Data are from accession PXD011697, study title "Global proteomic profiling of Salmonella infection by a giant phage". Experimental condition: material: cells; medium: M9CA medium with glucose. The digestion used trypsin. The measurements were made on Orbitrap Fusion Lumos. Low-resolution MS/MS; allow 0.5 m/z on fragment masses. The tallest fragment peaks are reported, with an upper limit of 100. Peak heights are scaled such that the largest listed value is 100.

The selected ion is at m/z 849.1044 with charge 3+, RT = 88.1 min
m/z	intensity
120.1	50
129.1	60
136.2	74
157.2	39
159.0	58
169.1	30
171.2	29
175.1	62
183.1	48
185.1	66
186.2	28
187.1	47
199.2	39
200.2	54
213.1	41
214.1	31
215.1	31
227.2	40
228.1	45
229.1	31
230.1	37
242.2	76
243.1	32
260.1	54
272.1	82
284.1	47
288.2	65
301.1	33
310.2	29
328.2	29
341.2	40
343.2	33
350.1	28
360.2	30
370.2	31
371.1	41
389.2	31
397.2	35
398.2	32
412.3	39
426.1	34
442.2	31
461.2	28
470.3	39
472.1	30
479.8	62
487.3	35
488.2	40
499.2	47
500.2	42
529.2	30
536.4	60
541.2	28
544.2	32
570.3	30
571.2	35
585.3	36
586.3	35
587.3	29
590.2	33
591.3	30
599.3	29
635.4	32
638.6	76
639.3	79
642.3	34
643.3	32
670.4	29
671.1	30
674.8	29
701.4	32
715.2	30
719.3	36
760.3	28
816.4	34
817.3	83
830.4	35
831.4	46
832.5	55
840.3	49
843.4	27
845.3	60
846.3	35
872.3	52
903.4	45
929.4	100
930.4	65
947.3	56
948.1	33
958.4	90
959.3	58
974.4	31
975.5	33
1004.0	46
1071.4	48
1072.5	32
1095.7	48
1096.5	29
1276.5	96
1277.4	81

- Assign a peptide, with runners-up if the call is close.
  IQVDEPYILVVPSYGGGGMAGAVPR
Posterior probability: 0.90

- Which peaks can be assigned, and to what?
  y1 (175.1), y2 (272.1), y3 (371.1), y4 (442.2), y5 (499.2), y6 (570.3), y7 (701.4), y10 (872.3), y11 (929.4), y13^2 (590.2), y14 (1276.5), y14^2 (638.6), b2 (242.2), b3 (341.2), b3^2 (171.2), b5 (585.3), b7 (845.3), b8 (958.4), b9 (1071.4), b12-H2O^2 (674.8), precursor-H2O^3 (843.4), imm. Y (136.2), b7 13C (846.3), y11 13C (930.4), b8 13C (959.3), b9 13C (1072.5), y14 13C (1277.4)

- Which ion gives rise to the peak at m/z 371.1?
  Peak at m/z 371.1, assigned y3: the last 3 residues (VPR), charge 1+.

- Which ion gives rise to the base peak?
  Assignment for m/z 929.4: y11, i.e. the last 11 residues (GGGGMAGAVPR), charge 1+.

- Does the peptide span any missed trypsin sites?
  There are none.